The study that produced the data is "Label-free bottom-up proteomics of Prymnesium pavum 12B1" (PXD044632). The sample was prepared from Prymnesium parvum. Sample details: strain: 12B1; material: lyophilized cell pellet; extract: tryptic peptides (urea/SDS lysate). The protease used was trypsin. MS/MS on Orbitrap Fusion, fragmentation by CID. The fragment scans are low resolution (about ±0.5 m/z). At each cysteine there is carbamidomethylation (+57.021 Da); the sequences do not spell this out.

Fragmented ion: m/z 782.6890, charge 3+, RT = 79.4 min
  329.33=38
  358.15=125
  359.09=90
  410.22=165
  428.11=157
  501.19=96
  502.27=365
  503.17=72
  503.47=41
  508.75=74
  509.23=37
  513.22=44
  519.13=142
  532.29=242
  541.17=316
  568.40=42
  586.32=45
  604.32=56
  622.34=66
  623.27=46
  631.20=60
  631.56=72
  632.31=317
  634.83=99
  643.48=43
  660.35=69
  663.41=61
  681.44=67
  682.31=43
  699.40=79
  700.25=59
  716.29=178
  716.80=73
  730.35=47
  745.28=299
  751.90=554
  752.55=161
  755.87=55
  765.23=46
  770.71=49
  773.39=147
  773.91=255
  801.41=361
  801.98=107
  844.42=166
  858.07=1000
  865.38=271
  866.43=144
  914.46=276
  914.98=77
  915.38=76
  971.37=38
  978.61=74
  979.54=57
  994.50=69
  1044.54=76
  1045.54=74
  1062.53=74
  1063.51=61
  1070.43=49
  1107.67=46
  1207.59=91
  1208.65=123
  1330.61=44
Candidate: CN[Ammonia-loss]TCILVAYHDDKIQPGACK 90%
Error: -6.4 ppm
Matched intensity: 49%
Protein match: Profilin (AB1Y20_007993, A0AB34IWH8)
Location: 93-112
Measured neutral mass: 2345.045 Da
Peaks accounted for:
  329.33=38 ?
  358.15=125 ?
  359.09=90 ?
  410.22=165 ?
  428.11=157 ?
  501.19=96 b(4)-H2O
  502.27=365 ?
  503.17=72 ?
  503.47=41 ?
  508.75=74 y(9)++
  509.23=37 ?
  513.22=44 ?
  519.13=142 b(4)
  532.29=242 y(5)
  541.17=316 ?
  568.40=42 ?
  586.32=45 ?
  604.32=56 ?
  622.34=66 ?
  623.27=46 ?
  631.20=60 ?
  631.56=72 ?
  632.31=317 b(5)
  634.83=99 y(11)++
  643.48=43 ?
  660.35=69 y(6)
  663.41=61 ?
  681.44=67 ?
  682.31=43 ?
  699.40=79 ?
  700.25=59 ?
  716.29=178 y(12)++
  716.80=73 ?
  730.35=47 ?
  745.28=299 b(6)
  751.90=554 y(13)++
  752.55=161 ?
  755.87=55 ?
  765.23=46 ?
  770.71=49 ?
  773.39=147 y(7)
  773.91=255 ?
  801.41=361 y(14)++
  801.98=107 ?
  844.42=166 b(7)
  858.07=1000 y(15)++
  865.38=271 ?
  866.43=144 ?
  914.46=276 y(16)++
  914.98=77 ?
  915.38=76 ?
  971.37=38 ?
  978.61=74 ?
  979.54=57 ?
  994.50=69 y(17)++
  1044.54=76 ?
  1045.54=74 ?
  1062.53=74 ?
  1063.51=61 ?
  1070.43=49 ?
  1107.67=46 ?
  1207.59=91 ?
  1208.65=123 ?
  1330.61=44 b(11)